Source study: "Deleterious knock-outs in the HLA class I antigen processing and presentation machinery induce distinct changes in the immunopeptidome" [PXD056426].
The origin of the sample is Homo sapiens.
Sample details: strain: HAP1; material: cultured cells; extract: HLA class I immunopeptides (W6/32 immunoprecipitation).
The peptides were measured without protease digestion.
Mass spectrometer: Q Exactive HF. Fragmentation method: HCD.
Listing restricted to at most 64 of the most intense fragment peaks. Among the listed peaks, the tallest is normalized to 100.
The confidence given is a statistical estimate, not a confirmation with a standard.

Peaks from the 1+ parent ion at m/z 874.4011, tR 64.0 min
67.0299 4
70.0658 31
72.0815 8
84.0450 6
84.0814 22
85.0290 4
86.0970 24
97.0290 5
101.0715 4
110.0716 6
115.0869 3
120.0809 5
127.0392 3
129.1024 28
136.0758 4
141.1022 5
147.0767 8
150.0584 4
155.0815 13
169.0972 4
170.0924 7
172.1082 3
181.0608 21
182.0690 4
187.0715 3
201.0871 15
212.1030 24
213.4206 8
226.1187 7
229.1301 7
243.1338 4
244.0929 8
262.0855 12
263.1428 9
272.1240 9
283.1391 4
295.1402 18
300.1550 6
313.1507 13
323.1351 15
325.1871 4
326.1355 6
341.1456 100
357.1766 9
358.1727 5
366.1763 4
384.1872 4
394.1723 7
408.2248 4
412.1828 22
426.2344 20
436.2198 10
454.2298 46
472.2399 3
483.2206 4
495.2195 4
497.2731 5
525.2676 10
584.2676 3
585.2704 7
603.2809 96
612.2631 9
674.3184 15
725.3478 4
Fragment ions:
150.0584,y1 +M
263.1428,y2 +L
603.2809,y6
674.3184,y7 +A
201.0871,b2 +AE
272.1240,b3 +A
483.2206,b6 +PGG
612.2631,b7 +E
725.3478,b8 +L
585.2704,y6-H2O
584.2676,a7
212.1030,internal PGG
226.1187,internal APG
244.0929,internal GGE
283.1391,internal APGG
300.1550,internal GEL
341.1456,internal PGGE
357.1766,internal GGEL
454.2298,internal PGGEL
70.0658,immonium P
84.0450,immonium E-H2O
86.0970,immonium L/I
Candidate: AEAPGGELM
Match confidence: high
Chemical formula: C36H59N9O14S
Mass error: +4.1 ppm
Intensity explained: 56%
Cleavages seen: 5 of 8
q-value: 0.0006
Protein: N-alpha-acetyltransferase 20 (NAA20, P61599)
Protein's organism: Homo sapiens